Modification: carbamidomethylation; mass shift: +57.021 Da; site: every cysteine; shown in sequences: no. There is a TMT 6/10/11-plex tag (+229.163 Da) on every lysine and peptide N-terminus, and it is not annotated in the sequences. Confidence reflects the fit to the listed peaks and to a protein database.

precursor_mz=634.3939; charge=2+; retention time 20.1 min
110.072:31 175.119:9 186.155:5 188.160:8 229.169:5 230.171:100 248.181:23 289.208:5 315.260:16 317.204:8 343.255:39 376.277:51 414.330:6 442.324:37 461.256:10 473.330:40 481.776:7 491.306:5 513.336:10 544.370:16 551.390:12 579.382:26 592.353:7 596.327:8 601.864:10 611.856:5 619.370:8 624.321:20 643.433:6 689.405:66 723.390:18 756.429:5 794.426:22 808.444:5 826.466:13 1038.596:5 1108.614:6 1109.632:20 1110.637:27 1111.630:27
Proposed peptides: {"LVHPTDK": "very strong"}
Precursor mass error: +2.4 ppm
Precursor neutral mass: 1266.773 Da
Stretches of unproven order: none
What each peak is: 110.07 imm(H); 230.17 cleaved tag; 315.26 a1; 343.26 b1; 376.28 y1; 414.33 a2; 442.32 b2; 491.31 y2; 551.39 a3; 579.38 b3; 592.35 y3; 689.41 y4; 826.47 y5

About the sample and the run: Source species: Homo sapiens. Recorded for this sample: run type: fraction series; material: synovial tissue; mixed groups: rheumatoid arthritis pools and osteoarthritis pools; extract: high pH reversed-phase peptide fraction. The proteins had been digested by trypsin. MS2 spectra: HCD, acquired on Q Exactive.